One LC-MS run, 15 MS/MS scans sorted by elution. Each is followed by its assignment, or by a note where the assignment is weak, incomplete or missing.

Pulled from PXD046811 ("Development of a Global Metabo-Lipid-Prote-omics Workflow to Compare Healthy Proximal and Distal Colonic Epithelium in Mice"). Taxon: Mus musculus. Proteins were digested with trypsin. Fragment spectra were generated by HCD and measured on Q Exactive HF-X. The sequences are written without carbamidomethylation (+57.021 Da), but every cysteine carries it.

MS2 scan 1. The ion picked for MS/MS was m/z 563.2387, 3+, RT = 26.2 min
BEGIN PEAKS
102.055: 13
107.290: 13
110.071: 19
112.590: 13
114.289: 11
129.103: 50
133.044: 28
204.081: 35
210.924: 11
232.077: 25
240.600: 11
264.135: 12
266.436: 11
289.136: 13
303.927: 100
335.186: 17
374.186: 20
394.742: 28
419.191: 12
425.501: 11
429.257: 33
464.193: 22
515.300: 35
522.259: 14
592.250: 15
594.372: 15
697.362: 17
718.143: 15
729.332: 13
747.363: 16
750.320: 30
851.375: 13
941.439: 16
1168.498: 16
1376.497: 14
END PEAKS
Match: CACKPGYTGTQCER (prob. 0.90)
Monoisotopic mass: 1686.6912 Da | Mass error: +1.8 ppm | Cleavages seen: 6 of 13
Fragment ions: 464.193 y3, 592.250 y4, 750.320 y6, 851.375 y7, 1168.498 y10, 232.077 b2, 133.044 a1, 204.081 a2, 419.191 internal-PGYT, 102.055 imm. E

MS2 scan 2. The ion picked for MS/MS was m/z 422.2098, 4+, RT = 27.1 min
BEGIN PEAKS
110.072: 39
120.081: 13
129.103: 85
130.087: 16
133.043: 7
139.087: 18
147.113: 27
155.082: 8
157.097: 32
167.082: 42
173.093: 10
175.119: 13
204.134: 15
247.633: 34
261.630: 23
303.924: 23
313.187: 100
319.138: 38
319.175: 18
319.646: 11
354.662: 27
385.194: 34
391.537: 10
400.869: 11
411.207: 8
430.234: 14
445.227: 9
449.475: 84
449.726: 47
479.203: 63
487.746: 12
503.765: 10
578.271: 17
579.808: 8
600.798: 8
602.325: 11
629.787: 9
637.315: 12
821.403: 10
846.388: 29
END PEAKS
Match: AEVKEDSTSHGEIAGR (prob. 0.60); GGFTLDWDAKVSDFK (prob. 0.10)
The fragments do not clearly separate these candidates.
Fragment ions for the first candidate: 175.119 y1, 602.325 y6, 629.787 y12++, 173.093 a2, 110.072 imm. H

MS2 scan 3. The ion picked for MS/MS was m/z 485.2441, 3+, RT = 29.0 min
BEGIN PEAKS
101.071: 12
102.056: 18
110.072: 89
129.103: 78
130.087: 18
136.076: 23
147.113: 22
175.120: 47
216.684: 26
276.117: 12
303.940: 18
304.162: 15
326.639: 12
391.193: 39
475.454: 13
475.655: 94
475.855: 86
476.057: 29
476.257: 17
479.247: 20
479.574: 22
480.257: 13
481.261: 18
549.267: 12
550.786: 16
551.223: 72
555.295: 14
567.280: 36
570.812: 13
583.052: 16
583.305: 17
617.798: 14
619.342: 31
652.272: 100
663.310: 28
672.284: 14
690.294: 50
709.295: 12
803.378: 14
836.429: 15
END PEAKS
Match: KYEKLETEEER (prob. 0.90)
Monoisotopic mass: 1452.7096 Da | Mass error: +0.6 ppm | Cleavages seen: 3 of 10
Fragment ions: 175.120 y1, 304.162 y2, 663.310 y10++, 567.280 b9-NH3++, 479.247 parent-H2O+++, 479.574 parent-NH3+++, 102.056 imm. E, 136.076 imm. Y
Likely interfering peptide: TDKDTEITCSER, charge 3, m/z 485.55; its peaks: 391.193 y3, 551.223 y4, 652.272 y5, 690.294 b6, 803.378 b7

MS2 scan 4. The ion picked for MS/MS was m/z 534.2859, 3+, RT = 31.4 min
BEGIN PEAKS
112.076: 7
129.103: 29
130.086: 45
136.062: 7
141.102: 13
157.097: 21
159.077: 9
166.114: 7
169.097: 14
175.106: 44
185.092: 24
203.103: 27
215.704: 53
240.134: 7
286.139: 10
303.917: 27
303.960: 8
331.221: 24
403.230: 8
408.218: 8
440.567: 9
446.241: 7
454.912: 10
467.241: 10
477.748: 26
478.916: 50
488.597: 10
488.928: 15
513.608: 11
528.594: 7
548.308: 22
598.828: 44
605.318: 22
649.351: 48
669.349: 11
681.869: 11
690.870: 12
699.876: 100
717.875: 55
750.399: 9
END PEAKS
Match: TTTTTTVVGGHVDRR (prob. 0.99)
Monoisotopic mass: 1599.8329 Da | Mass error: +1.9 ppm | Cleavages seen: 7 of 14
Fragment ions: 331.221 y2, 166.114 y2++, 446.241 y3, 548.308 y10++, 598.828 y11++, 649.351 y12++, 699.876 y13++, 750.399 y14++, 203.103 b2, 690.870 y13-H2O++, 185.092 b2-H2O, 286.139 b3-H2O, 175.106 a2, 129.103 internal-VG-CO, 157.097 internal-VG

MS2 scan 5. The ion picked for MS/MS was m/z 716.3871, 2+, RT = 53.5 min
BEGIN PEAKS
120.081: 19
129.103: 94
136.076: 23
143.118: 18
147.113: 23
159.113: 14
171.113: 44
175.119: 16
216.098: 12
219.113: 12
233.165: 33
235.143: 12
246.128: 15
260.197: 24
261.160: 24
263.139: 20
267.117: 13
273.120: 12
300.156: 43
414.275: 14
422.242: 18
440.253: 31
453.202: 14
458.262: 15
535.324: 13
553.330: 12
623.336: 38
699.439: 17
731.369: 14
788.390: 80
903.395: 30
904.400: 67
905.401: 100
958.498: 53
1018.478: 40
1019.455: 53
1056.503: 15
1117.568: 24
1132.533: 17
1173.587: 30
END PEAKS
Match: SVKVDCANGIGALK (prob. 0.90)
Monoisotopic mass: 1430.7551 Da | Mass error: +3.1 ppm | Cleavages seen: 5 of 13
Fragment ions: 147.113 y1, 260.197 y2, 1117.568 y11, 623.336 y12++, 414.275 b4, 129.103 y1-H2O, 159.113 a2
Likely interfering peptide: LFSQGIGGEQAQAK, charge 2, m/z 717.37; its peaks: 261.160 b2, 731.369 y7, 788.390 y8, 958.498 y10, 1173.587 y12

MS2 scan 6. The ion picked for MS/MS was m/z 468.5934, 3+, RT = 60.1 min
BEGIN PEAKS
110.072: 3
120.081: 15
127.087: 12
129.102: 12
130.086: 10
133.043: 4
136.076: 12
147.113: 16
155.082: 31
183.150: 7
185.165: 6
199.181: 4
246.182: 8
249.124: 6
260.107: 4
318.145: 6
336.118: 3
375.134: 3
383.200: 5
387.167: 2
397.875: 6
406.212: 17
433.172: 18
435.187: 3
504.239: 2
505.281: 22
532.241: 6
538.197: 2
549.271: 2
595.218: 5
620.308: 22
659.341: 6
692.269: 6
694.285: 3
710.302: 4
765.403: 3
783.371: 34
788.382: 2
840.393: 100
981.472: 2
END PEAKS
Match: LVPIDTPDHLQR (prob. 0.60)
Fragment ions: 765.403 y6, 383.200 y6++, 981.472 y8, 397.875 y10+++, 185.165 a2, 110.072 imm. H

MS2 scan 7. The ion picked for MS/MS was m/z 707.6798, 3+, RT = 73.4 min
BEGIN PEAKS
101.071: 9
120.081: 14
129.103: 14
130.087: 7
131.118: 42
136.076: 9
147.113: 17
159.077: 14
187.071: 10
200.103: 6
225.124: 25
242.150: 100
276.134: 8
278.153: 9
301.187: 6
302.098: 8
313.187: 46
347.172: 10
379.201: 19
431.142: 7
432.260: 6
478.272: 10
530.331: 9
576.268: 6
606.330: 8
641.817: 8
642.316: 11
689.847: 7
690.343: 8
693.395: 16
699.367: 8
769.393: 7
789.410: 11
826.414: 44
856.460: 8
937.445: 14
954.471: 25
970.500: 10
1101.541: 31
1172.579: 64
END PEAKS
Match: DADEIHKDVQNYYGNVLK (prob. 0.99)
Monoisotopic mass: 2120.0174 Da | Mass error: +0.1 ppm | Cleavages seen: 9 of 17
Fragment ions: 147.113 y1, 530.331 y5, 693.395 y6, 856.460 y7, 970.500 y8, 789.410 y13++, 187.071 b2, 302.098 b3, 431.142 b4, 576.268 b10++, 129.103 y1-H2O, 130.087 y1-NH3, 159.077 a2, 101.071 imm. Q, 136.076 imm. Y
Likely interfering peptide: LQAFQGYQVTMK, charge 2, m/z 707.37; its peaks: 242.150 b2, 278.153 y2, 313.187 b3, 379.201 y3, 478.272 y4, 606.330 y5, 769.393 y6, 826.414 y7, 954.471 y8, 1101.541 y9, 1172.579 y10

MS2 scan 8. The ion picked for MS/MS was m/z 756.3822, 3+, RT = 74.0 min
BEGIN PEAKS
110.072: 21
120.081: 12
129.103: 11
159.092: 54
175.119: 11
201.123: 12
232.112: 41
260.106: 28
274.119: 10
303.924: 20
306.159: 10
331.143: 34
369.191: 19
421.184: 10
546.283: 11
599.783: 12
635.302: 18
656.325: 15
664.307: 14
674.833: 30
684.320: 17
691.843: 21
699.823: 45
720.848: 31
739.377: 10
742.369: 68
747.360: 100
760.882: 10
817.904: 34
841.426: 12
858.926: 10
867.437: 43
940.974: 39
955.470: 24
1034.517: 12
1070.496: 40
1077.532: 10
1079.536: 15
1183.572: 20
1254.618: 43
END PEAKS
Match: ISWFVNNVEVHTAQTQTHR (prob. 0.99)
Monoisotopic mass: 2266.1243 Da | Mass error: +0.2 ppm | Cleavages seen: 9 of 18
Fragment ions: 175.119 y1, 841.426 y7, 1079.536 y9, 760.882 y13++, 817.904 y14++, 867.437 y15++, 940.974 y16++, 1077.532 y18++, 201.123 b2, 858.926 y15-NH3++, 369.191 b3-H2O, 421.184 internal-SWF, 110.072 imm. H, 120.081 imm. F, 159.092 imm. W

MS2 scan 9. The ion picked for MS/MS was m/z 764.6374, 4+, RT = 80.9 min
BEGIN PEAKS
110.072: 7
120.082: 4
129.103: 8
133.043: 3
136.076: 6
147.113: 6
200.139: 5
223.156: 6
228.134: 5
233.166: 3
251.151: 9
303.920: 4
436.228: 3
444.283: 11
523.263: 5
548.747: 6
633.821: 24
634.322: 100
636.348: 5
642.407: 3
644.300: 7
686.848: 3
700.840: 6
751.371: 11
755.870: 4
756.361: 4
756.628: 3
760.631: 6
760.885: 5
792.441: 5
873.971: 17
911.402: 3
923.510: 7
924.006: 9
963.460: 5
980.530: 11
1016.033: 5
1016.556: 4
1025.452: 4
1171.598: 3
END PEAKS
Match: HLGQSLDCNANVYMRPWENKVVPTVK (prob. 0.99)
Monoisotopic mass: 3054.5168 Da | Mass error: +1.2 ppm | Cleavages seen: 13 of 25
Fragment ions: 147.113 y1, 444.283 y4, 792.441 y13++, 873.971 y14++, 923.510 y15++, 980.530 y16++, 251.151 b2, 436.228 b4, 523.263 b5, 636.348 b6, 751.371 b7, 911.402 b8, 1025.452 b9, 548.747 b10++, 129.103 y1-H2O, 223.156 a2, 110.072 imm. H, 133.043 imm. C(cam), 136.076 imm. Y, 924.006 y15++ M+1

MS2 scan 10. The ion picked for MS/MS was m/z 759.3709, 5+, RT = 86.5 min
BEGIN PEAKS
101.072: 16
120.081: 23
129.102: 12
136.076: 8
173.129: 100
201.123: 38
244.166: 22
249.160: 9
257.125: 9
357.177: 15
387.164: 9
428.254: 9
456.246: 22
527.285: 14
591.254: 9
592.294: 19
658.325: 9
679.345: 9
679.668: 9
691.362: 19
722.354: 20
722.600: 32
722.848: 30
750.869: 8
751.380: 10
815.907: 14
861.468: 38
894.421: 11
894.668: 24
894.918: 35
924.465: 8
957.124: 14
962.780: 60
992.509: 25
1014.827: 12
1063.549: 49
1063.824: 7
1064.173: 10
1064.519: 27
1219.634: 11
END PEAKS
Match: TVQGAFFGVPVYKDHENCISGEDITHNGIVYTPK (prob. 0.60)
Fragment ions: 244.166 y2, 815.907 y15++, 1014.827 y27+++, 201.123 b2, 751.380 b7, 129.102 y1-H2O, 173.129 a2, 257.125 internal-QGA, 101.072 imm. Q, 120.081 imm. F, 136.076 imm. Y
Likely interfering peptide: ADIGVAMGIVGSDVSK, charge 2, m/z 759.90; its peaks: 357.177 b4, 456.246 b5, 527.285 b6, 592.294 y6, 658.325 b7, 691.362 y7, 861.468 y9, 992.509 y10, 1063.549 y11, 1219.634 y13

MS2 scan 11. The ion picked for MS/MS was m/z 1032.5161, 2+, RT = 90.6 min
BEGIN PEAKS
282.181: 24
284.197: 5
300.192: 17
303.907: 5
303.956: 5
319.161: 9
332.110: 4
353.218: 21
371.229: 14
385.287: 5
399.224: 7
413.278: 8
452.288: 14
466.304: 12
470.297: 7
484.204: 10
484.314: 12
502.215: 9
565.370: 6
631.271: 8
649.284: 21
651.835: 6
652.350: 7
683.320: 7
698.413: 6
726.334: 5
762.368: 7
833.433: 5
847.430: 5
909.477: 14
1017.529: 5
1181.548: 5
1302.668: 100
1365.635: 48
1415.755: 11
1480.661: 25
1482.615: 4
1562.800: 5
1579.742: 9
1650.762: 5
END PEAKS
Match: ESDVAFIPTSGLSGENLTAR (prob. 0.90)
Monoisotopic mass: 2063.0171 Da | Mass error: +0.3 ppm | Cleavages seen: 6 of 19
Fragment ions: 847.430 y8, 1017.529 y10, 1302.668 y13, 651.835 y13++, 1415.755 y14, 332.110 b3, 502.215 b5, 649.284 b6, 762.368 b7, 484.204 b5-H2O, 631.271 b6-H2O, 399.224 internal-IPTS
Likely interfering peptide: LSVLAVDPSSCTSGGSLLGDK, charge 2, m/z 1032.02; its peaks: 300.192 b3, 319.161 y3, 413.278 b4, 484.314 b5, 698.413 b7, 833.433 y9, 1181.548 y12, 1365.635 y14, 1480.661 y15, 1650.762 y17

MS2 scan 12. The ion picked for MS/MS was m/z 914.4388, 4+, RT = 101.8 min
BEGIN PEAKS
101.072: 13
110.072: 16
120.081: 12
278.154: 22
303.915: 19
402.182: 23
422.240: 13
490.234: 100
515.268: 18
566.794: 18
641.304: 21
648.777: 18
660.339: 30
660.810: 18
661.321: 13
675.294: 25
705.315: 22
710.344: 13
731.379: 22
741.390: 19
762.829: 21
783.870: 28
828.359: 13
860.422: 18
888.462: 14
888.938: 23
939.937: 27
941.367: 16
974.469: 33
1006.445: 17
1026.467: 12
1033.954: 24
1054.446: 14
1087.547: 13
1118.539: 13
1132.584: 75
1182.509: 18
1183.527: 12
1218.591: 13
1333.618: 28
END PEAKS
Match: FGGEHIPNSPFHVLACDPLPHVEEPAEMLQMR (prob. 0.60)
Fragment ions: 783.870 y13++, 888.938 y15++, 1026.467 y17++, 1118.539 y19++, 641.304 b6, 660.810 b12++, 710.344 b13++, 939.937 b17++, 661.321 y5-NH3, 860.422 y7-H2O, 101.072 imm. Q, 110.072 imm. H, 120.081 imm. F
Likely interfering peptide: DGTAHPAMCLQNLDMLNEAGLPDMK, charge 3, m/z 914.75; its peaks: 278.154 y2, 490.234 y4, 660.339 y6, 731.379 y7, 1054.446 b10, 1087.547 y10, 1182.509 b11, 1218.591 y11, 1333.618 y12

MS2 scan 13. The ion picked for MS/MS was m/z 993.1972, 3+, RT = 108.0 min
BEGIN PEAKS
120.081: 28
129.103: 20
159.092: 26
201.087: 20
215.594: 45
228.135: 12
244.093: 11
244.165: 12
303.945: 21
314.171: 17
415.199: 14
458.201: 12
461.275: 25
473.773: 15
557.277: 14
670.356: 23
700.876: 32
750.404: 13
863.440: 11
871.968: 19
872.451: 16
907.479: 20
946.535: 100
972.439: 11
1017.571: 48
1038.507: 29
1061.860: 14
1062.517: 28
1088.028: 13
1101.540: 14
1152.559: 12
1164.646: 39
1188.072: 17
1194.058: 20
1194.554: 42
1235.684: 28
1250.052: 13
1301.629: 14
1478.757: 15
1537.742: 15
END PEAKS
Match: KAGLSLKDMDLIDVNEAFAPQFLSVQK (prob. 0.90)
Monoisotopic mass: 2976.5630 Da | Mass error: +2.3 ppm | Cleavages seen: 7 of 26
Fragment ions: 461.275 y4, 946.535 y8, 473.773 y8++, 1017.571 y9, 1164.646 y10, 1235.684 y11, 1478.757 y13, 700.876 b13++, 750.404 b14++, 871.968 b16++, 907.479 b17++, 129.103 y1-H2O, 863.440 b16-NH3++, 201.087 internal-EA, 228.135 internal-VQ, 244.093 internal-NE, 120.081 imm. F

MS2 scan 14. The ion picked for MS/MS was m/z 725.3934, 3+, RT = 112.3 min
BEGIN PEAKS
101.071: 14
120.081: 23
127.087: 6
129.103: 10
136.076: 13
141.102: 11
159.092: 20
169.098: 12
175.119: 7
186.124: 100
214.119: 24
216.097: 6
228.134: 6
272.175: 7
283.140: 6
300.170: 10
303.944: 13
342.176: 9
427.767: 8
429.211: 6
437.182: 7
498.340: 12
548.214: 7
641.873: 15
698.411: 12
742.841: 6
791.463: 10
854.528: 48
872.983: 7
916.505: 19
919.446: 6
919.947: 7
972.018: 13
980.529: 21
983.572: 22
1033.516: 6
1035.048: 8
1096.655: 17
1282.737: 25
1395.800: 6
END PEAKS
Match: NVQSYWIWLEPMKPIIR selected as M+1 (prob. 0.90)
Monoisotopic mass: 2172.1554 Da | Cleavages seen: 10 of 16
Fragment ions: 175.119 y1, 498.340 y4, 854.528 y7, 427.767 y7++, 983.572 y8, 1096.655 y9, 1282.737 y10, 641.873 y10++, 698.411 y11++, 872.983 y13++, 916.505 y14++, 980.529 y15++, 214.119 b2, 342.176 b3, 429.211 b4, 972.018 y15-NH3++, 186.124 a2, 216.097 internal-QS, 228.134 internal-VQ, 272.175 internal-WI-CO, 300.170 internal-WI, 437.182 internal-SYW, 101.071 imm. Q, 136.076 imm. Y, 159.092 imm. W

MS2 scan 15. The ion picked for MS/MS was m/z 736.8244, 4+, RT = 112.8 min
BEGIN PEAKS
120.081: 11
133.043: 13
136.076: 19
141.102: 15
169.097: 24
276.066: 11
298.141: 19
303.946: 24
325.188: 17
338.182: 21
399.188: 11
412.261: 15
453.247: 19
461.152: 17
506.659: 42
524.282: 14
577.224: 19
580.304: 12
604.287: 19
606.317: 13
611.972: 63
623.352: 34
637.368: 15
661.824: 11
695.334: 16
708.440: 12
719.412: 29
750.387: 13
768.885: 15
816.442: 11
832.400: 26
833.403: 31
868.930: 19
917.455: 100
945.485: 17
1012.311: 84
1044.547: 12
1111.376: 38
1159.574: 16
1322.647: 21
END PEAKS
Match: CRMECCDVPAETLYDVLHDIEYR (prob. 0.99)
Monoisotopic mass: 2943.2660 Da | Mass error: +0.9 ppm | Cleavages seen: 14 of 22
Fragment ions: 338.182 y2, 580.304 y4, 695.334 y5, 832.400 y6, 945.485 y7, 1044.547 y8, 1159.574 y9, 1322.647 y10, 661.824 y10++, 768.885 y12++, 833.403 y13++, 868.930 y14++, 917.455 y15++, 611.972 y15+++, 577.224 b4, 1012.311 b7, 506.659 b7++, 1111.376 b8, 133.043 a1, 141.102 internal-PA-CO, 169.097 internal-PA, 276.066 internal-CD, 298.141 internal-PAE, 399.188 internal-PAET, 136.076 imm. Y